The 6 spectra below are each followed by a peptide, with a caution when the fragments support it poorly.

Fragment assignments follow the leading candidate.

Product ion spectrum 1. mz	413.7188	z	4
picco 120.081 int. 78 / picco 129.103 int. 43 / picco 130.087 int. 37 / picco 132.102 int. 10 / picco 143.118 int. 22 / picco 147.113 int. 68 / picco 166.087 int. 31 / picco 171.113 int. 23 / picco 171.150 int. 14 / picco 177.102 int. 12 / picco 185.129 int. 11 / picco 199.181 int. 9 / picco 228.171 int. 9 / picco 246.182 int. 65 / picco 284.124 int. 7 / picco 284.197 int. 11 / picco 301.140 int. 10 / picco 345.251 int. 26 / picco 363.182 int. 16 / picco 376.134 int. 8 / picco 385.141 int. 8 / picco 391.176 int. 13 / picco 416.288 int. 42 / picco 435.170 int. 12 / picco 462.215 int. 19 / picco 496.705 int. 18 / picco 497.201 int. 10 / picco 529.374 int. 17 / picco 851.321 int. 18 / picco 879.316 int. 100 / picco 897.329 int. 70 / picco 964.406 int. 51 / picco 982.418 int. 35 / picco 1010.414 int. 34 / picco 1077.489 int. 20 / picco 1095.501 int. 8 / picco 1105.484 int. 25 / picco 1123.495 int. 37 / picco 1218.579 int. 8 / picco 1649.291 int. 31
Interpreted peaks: 147.11 y1+ +K, 246.18 y2+ +V, 345.25 y3+ +V, 416.29 y4+ +A, 529.37 y5+ +L, 897.33 b8+, 1010.41 b9+ +L, 1123.50 b10+ +L, 129.10 y1-H2O+, 130.09 y1-NH3+, 228.17 y2-H2O+, 879.32 b8-H2O+, 1105.48 b10-H2O+, 1218.58 b11-H2O+, 982.42 a9+, 1095.50 a10+, 143.12 int. AV-CO, 171.11 int. AV, 185.13 int. LA, 284.20 int. LAV
Top hit: ETSGNLEQLLLAVVK, carrying a calcium ion in place of two protons (+37.947 Da) at an undetermined site (90%)
Source protein: Annexin A5 (Anxa5, P48036)

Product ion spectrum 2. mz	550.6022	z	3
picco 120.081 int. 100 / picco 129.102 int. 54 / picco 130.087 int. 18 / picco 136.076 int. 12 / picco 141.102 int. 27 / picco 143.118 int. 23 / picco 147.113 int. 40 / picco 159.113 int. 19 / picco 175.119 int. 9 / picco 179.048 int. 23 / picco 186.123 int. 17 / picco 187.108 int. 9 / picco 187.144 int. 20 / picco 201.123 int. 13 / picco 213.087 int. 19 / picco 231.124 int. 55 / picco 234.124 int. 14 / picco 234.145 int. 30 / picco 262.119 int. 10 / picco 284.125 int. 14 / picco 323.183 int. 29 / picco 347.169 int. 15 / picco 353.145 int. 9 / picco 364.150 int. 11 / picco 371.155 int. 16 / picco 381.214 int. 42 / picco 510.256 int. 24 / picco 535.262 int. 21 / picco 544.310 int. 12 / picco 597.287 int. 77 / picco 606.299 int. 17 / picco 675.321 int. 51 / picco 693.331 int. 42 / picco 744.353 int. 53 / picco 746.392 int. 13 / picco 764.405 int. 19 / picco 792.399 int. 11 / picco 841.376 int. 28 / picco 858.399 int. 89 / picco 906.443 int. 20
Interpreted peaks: 147.11 y1+ +K, 234.15 y2+ +S, 381.21 y3+ +F, 510.26 y4+ +E, 186.12 b1+ +[+57.0215]-K, 323.18 b2+ +H, 535.26 b4+ +PD, 129.10 y1-H2O+, 130.09 y1-NH3+, 364.15 int. EFS, 120.08 immonium F
Top hit: [+57.0215]-KHPDSSVNFAEFSK (30%); alternatively K[+57.0215]HPDSSVNFAEFSK (10%)
Same sequence; the site is what is uncertain.

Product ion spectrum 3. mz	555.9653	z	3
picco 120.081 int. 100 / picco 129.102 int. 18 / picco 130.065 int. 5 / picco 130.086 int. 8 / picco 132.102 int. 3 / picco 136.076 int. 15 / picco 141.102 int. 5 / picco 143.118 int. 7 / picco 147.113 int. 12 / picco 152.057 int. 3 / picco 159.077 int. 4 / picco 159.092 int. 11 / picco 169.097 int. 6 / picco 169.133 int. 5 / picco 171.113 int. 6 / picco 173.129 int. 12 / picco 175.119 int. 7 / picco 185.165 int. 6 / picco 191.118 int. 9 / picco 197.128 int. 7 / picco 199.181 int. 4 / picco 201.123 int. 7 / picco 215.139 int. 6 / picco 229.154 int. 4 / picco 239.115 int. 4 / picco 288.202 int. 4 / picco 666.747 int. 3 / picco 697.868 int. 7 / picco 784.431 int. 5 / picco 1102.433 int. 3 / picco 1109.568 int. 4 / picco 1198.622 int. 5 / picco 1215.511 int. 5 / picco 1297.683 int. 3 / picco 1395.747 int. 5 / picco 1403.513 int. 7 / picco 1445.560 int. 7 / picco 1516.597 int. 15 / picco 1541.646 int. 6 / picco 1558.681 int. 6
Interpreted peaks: 147.11 y1+ +K, 1297.68 y12+, 697.87 y13++ +P, 171.11 b2+ +LG, 129.10 y1-H2O+, 130.09 y1-NH3+, 143.12 a2+, 159.08 int. GT, 169.13 int. PV-CO, 197.13 int. PV, 120.08 immonium F
Top hit: LGTPVLQALGDGDFIK with a sodium ion in place of a proton (+21.982 Da) (unlocalised) (40%)

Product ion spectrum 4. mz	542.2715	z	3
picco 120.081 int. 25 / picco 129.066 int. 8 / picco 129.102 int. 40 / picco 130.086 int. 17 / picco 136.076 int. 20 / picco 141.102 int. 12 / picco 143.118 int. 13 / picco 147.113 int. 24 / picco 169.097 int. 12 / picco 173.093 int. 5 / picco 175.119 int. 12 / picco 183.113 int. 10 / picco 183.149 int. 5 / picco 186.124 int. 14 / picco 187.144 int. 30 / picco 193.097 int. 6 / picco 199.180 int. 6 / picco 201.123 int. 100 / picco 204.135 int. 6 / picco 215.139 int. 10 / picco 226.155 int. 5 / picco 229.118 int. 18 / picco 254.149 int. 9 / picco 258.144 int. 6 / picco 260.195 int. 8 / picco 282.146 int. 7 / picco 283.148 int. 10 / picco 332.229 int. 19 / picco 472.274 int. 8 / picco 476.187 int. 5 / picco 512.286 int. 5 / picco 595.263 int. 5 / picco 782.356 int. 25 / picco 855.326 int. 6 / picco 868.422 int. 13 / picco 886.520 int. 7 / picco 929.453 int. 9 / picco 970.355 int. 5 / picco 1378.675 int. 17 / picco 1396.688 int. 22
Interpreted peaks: 147.11 y1+ +K, 332.23 y2+ +K[+57.0215], 886.52 y7+, 512.29 y8++ +H, 1396.69 y11+ +EED, 229.12 b2+ +DL, 970.36 b8+, 129.10 y1-H2O+, 130.09 y1-NH3+, 1378.68 y11-H2O+, 201.12 a2+
Top hit: DLEEDHAC[+57.0215]IPIK[+57.0215]K (75%)

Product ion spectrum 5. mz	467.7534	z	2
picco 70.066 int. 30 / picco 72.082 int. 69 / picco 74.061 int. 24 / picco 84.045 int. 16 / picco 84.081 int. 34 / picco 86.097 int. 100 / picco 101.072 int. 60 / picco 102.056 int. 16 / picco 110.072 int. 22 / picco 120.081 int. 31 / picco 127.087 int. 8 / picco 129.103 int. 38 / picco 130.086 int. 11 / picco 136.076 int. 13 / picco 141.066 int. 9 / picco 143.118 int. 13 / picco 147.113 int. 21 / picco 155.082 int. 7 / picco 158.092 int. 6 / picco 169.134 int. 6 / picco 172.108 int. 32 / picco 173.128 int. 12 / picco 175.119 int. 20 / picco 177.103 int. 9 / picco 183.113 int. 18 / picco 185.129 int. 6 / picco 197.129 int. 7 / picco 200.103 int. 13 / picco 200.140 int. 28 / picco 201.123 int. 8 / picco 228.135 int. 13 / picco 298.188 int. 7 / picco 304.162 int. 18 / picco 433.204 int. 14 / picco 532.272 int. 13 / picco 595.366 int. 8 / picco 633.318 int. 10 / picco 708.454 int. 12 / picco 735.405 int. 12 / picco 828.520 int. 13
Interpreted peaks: none
Top hit: none found

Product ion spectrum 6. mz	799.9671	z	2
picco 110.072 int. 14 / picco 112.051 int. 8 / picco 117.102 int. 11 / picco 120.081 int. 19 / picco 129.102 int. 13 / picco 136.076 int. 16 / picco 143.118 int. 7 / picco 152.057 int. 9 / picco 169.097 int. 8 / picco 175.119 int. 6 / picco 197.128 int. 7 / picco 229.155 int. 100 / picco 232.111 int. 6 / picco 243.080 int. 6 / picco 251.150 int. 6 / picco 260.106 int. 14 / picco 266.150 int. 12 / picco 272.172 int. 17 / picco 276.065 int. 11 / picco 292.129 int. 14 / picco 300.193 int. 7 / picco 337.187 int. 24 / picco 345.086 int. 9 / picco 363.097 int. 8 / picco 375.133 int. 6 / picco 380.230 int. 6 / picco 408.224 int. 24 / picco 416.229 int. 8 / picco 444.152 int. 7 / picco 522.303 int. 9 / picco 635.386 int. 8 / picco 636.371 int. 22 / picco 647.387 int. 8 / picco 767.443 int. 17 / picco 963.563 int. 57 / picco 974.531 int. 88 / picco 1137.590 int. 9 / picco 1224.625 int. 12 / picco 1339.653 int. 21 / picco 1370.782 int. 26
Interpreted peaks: 229.16 y2+ +PL, 300.19 y3+ +A, 636.37 y7+, 767.44 b9+, 963.56 b11+ +PV, 1370.78 b16+, 408.22 b5-NH3+, 522.30 b12-NH3++, 266.15 int. PPA, 337.19 int. PPAA
Top hit: KPAAGLSAAPVPPAAAPL (60%)

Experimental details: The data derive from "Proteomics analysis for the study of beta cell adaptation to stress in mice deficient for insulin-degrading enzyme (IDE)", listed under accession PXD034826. Organism: Mus musculus. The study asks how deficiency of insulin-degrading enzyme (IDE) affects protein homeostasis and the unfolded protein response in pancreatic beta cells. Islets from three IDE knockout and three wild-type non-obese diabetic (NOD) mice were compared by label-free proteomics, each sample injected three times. Islets (~100 per mouse) lysed in RIPA, ethanol-precipitated, reduced/alkylated (TCEP/CAA), trypsin digested; nanoLC on 50 cm C18 column, 180 min gradient, Q Exactive Plus, top-10 data-dependent HCD, triplicate injections. Protein cleavage by trypsin. Note that fragments of known charge are reported as if singly charged.